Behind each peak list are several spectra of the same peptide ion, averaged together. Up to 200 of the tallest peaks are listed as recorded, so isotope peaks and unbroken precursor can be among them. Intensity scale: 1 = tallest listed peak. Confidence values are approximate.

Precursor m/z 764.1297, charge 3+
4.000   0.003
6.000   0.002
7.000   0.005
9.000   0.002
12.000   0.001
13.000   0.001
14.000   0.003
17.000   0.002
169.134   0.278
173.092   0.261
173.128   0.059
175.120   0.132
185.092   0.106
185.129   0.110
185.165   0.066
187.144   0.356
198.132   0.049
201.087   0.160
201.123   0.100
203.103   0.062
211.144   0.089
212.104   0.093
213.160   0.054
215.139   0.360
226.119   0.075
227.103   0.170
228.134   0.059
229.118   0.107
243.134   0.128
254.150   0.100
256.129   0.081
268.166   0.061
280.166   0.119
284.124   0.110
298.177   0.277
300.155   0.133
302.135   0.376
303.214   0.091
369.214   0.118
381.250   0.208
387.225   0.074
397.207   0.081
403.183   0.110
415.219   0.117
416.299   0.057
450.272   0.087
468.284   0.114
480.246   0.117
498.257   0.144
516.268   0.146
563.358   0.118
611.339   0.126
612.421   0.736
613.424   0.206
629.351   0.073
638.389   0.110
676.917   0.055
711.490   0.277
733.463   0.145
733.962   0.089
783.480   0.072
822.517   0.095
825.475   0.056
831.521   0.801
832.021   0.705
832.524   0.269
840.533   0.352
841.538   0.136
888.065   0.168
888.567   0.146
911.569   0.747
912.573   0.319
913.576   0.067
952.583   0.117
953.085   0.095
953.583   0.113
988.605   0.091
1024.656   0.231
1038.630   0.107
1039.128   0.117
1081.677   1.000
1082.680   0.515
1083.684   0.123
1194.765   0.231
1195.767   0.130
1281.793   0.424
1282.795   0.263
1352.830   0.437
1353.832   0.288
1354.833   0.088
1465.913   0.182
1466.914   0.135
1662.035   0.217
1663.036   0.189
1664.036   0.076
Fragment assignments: 1081.677 = y_10 | 831.521 = y_16(2+) | 911.569 = y_8 | 612.421 = y_5 | 832.021 = y_16(2+) isotope | 1082.680 = y_10 isotope | 1352.830 = y_13 | 1281.793 = y_12 | 302.135 = internal TAE | 215.139 = b_2 | 187.144 = a_2 | 840.533 = y_7 | 912.573 = y_8 isotope | 1353.832 = y_13 isotope | 711.490 = y_6 | 298.177 = b_3-H2O | 832.524 = y_16(2+) 2nd isotope | 1282.795 = y_12 isotope | 173.092 = internal TA | 1024.656 = y_9 | 1194.765 = y_11 | 1662.035 = y_16 | 381.250 = internal PVIA | 613.424 = y_5 isotope | 1663.036 = y_16 isotope | 1465.913 = y_14 | 888.065 = y_17(2+) | 201.087 = internal AE | 888.567 = y_17(2+) isotope | 516.268 = b_5 | 733.463 = y_14(2+) | 498.257 = b_5-H2O | 841.538 = y_7 isotope | 1466.914 = y_14 isotope | 300.155 = internal AEV | 1195.767 = y_11 isotope | 243.134 = internal EL | 611.339 = b_6-H2O | 1083.684 = y_10 2nd isotope | 369.214 = b_4-H2O | 1039.128 = y_20(2+) isotope | 415.219 = internal TAEL | 952.583 = y_18(2+) | 468.284 = internal PVIAS | 953.583 = y_18(2+) 2nd isotope | 185.129 = internal IA | 403.183 = internal TTAE | 284.124 = internal TAE-H2O | 229.118 = internal EV | 1038.630 = y_20(2+) | 185.092 = internal TT-H2O | 201.123 = internal SL | 822.517 = y_7-H2O | 953.085 = y_18(2+) isotope | 303.214 = y_2 | 211.144 = internal LP | 733.962 = y_14(2+) isotope | 1354.833 = y_13 2nd isotope | 397.207 = internal AEVP | 1664.036 = y_16 2nd isotope | 387.225 = b_4 | 629.351 = b_6 | 913.576 = y_8 2nd isotope | 185.165 = internal VI-CO | 203.103 = internal TT | 173.128 = internal SL-CO | 416.299 = y_3 | 825.475 = b_8 | 676.917 = y_13(2+) | 213.160 = internal VI
Possible sequences:
1. LTTAELPVIASLGIAEVPVIRK 0.99
Modifications: none
Formula: C105H184N26O30
Theoretical neutral mass: 2289.3672 Da
Explained intensity: 89%

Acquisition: Sample: Escherichia coli. Fragmentation method: HCD.